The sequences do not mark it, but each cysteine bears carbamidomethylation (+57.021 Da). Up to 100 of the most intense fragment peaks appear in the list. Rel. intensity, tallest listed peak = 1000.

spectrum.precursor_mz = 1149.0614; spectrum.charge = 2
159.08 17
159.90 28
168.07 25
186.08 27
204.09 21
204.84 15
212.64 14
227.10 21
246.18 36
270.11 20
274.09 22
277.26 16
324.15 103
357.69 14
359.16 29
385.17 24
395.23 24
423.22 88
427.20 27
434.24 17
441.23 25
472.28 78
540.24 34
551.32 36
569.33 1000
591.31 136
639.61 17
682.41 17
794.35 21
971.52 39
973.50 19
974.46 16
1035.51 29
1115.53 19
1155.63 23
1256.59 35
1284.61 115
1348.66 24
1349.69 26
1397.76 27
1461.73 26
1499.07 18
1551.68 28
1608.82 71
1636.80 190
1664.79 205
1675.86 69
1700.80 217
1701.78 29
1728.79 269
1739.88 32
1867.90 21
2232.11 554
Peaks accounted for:
246.18  y2
472.28  y4
569.33  y5
682.41  y6
1348.66  y12
1461.73  y13
1608.82  y14
1739.88  y15
1867.90  y17
159.08  b2
359.16  b4
1284.61  b13
1728.79  b17
551.32  y5-H2O
1397.76  y13-CH4SO
270.11  b3-H2O
540.24  b7-H2O
1664.79  b17-CH4SO
1256.59  a13
1700.80  a17
227.10  int(PE)
324.15  int(PPE)
395.23  int(SIPP)
423.22  int(PPEV)
Suggested sequence: GTEAAGAMFLEAIPM[+15.9949]SIPPEVK with a sodium ion in place of a proton (+21.982 Da) (unlocalised)
How sure: 70%
Could also be: GTEAAGAMFLEAIP[+15.9949]MSIPPEVK with a sodium ion in place of a proton (+21.982 Da) (unlocalised) (15%)
Species: Homo sapiens | Measured neutral mass: 2296.108 Da

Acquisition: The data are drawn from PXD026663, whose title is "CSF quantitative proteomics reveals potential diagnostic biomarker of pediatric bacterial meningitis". The sample under study is from Homo sapiens. Sample details: material: cerebrospinal fluid. Cleaved with trypsin. Data acquired on Q Exactive. Where isotope peaks gave a fragment's charge, it was converted to its singly charged m/z.